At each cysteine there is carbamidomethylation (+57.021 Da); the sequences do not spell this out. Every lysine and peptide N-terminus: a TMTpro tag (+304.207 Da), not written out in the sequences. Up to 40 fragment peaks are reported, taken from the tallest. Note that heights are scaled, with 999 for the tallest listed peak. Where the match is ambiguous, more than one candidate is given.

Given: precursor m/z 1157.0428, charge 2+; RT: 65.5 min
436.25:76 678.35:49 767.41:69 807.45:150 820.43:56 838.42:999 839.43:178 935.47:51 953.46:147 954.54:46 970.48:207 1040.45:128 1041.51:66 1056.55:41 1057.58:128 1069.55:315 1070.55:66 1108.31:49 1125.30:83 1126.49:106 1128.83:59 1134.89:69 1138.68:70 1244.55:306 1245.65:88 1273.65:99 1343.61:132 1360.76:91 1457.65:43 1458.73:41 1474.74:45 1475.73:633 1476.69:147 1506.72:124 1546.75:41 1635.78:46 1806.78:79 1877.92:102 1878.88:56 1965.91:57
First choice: MAGNEYVGFSN[Deamidated]ATFQSER (confidence 0.99)
Modifications: deamidation on N11
Elemental formula: C94[13C]7H150N24[15N]2O34S
Theoretical neutral mass: 2312.0704 Da
Precursor error: +0.3 ppm
Intensity explained: 86%
Bond coverage: 11 of 17
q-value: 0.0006
Protein: Glutaminase kidney isoform, mitochondrial (GLS, O94925)
Species: Homo sapiens
Neutral mass: 2312.071 Da
Order not shown by the fragments: G3-N4, T13-R18
Peaks accounted for: 436.25: b1, 678.35: b4, 767.41: y6, 807.45: b5, 820.43: y7-H2O, 838.42: y7, 839.43: y7 13C, 935.47: y8-H2O, 953.46: y8 or b6-NH3, 970.48: b6, 1040.45: y9, 1069.55: b7, 1070.55: b7 13C, 1126.49: b8, 1244.55: y11, 1245.65: y11 13C, 1273.65: b9, 1343.61: y12, 1360.76: b10, 1457.65: b11-H2O, 1475.73: b11, 1476.69: b11 13C, 1506.72: y13, 1546.75: b12, 1635.78: y14, 1806.78: y16, 1877.92: y17, 1878.88: y17 13C

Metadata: Sample organism: Homo sapiens. Protease used: trypsin. Acquisition details: instrument Orbitrap Eclipse, fragmentation CID. Fragments were measured at unit resolution, so match them within 0.5 m/z.